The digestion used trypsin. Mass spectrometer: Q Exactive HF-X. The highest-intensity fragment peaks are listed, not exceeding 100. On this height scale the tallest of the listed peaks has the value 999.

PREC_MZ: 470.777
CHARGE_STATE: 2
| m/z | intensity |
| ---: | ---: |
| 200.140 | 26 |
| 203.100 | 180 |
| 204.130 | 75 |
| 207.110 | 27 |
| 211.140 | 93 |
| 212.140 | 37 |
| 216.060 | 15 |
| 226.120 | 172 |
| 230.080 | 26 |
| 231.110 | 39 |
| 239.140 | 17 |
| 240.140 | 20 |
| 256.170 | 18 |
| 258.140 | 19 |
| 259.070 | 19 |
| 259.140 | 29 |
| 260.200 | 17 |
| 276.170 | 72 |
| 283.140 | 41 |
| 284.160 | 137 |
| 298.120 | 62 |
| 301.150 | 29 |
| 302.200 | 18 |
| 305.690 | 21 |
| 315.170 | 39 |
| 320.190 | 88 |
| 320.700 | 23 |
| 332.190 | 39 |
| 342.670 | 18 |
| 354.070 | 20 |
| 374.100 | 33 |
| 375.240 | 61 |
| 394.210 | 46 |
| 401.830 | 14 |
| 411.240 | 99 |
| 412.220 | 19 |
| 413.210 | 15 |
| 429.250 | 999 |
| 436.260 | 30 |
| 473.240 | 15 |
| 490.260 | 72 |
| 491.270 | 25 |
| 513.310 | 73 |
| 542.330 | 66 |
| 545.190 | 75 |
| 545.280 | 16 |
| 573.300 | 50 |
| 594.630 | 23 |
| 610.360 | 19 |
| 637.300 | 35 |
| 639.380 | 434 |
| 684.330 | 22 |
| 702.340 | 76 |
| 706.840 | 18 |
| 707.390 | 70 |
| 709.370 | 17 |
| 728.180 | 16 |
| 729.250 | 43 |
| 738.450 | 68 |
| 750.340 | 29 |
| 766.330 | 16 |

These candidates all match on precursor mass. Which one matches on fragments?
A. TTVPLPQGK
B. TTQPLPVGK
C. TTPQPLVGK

TTVPLPQGK, candidate A. The number of matched b and y ions is 7 for A, 2 for B and 2 for C.

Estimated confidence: secure
Fragment assignments:
y(3)	332.190
y(4)	429.250
y(5)	542.330
y(6)	639.380
y(6)^2	320.190
y(7)	738.450
b(2)	203.100
y(3)-17	315.170
y(4)-17	412.220
y(8)-18^2	411.240
b(3)-18	284.160
internal PQ	226.120
internal PQG	283.140